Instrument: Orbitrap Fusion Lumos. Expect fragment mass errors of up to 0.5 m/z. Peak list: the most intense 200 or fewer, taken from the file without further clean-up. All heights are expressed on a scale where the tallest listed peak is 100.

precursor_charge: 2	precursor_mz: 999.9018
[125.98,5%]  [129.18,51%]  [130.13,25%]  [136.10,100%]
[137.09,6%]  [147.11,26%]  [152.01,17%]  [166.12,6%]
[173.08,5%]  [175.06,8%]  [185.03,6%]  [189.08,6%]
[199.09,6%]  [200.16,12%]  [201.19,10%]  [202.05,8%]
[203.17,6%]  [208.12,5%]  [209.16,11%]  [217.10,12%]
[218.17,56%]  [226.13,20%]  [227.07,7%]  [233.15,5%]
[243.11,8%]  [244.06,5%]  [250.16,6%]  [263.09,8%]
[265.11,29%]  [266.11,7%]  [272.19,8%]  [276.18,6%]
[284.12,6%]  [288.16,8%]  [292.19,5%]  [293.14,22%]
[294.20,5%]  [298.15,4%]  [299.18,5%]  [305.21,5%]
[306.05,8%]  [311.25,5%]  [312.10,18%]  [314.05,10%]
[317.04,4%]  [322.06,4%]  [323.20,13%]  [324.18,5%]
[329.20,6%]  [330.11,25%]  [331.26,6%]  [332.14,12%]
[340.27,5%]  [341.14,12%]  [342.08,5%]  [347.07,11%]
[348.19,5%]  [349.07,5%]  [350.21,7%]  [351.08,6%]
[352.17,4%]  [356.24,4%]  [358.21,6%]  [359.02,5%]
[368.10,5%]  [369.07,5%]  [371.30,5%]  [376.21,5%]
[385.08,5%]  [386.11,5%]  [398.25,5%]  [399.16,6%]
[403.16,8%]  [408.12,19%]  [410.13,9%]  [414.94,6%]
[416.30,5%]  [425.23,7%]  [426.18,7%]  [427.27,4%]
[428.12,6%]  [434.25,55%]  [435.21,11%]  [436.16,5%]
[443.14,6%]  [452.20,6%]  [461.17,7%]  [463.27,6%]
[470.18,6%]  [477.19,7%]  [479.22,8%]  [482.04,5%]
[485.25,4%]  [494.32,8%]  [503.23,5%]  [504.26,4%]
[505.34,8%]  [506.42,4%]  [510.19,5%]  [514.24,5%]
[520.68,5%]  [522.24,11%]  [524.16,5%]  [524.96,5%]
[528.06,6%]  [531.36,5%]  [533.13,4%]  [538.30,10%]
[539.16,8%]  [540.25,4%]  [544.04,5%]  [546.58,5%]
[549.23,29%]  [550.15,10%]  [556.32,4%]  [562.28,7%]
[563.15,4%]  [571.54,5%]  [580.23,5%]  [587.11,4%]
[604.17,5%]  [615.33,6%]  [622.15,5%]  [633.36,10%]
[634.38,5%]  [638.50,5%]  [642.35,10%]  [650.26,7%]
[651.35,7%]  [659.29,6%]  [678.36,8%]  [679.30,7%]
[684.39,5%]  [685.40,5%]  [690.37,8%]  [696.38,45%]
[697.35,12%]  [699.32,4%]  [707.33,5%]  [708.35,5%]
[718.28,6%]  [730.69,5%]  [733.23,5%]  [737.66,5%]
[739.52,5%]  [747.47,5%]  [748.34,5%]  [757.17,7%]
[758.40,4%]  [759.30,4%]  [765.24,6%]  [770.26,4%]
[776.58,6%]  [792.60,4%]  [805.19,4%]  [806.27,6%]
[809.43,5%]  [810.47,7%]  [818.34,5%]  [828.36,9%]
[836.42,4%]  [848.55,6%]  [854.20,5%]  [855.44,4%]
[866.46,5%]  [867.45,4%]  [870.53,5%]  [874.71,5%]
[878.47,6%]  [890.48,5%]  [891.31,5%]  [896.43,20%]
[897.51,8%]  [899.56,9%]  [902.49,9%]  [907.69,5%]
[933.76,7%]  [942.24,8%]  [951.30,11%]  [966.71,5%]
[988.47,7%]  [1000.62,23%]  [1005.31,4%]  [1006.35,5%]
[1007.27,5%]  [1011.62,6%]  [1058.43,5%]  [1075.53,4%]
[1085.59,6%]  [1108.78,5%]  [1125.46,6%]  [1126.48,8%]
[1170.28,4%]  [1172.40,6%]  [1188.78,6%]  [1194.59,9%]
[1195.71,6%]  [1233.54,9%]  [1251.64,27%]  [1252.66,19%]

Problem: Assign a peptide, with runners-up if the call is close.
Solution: YEDNKGS[+79.9663]NDSIFDSEAK [firm]

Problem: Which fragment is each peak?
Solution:
y2	218.17
y4	434.25
y1-H2O	129.18
y6	696.38
a2	265.11
y5	549.23
y12-H3PO4	1251.64
y1	147.11
y3-NH3	330.11
b2	293.14
y8	896.43
y12-H3PO4 iso1	1252.66
b3	408.12
y2-H2O	200.16
y6 iso1	697.35
y3	347.07
y4 iso1	435.21
b4	522.24
y5 iso1	550.15
b5-NH3	633.36
y11-H3PO4	1194.59
y8 iso1	897.51
y6-H2O	678.36
b5	650.26
b10-H2O	1172.40
y3-H2O	329.20
y11-H3PO4 iso1	1195.71
b6	707.33
y7	809.43
b9-H3PO4	1005.31

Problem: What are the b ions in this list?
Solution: b2, b3, b4, b5 and b6.

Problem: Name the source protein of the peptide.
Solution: Cytoplasmic phosphatidylinositol transfer protein 1 (Pitpnc1, Q8K4R4), residues 113 to 129.

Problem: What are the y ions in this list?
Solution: y1, y2, y3, y4, y5, y6, y7 and y8.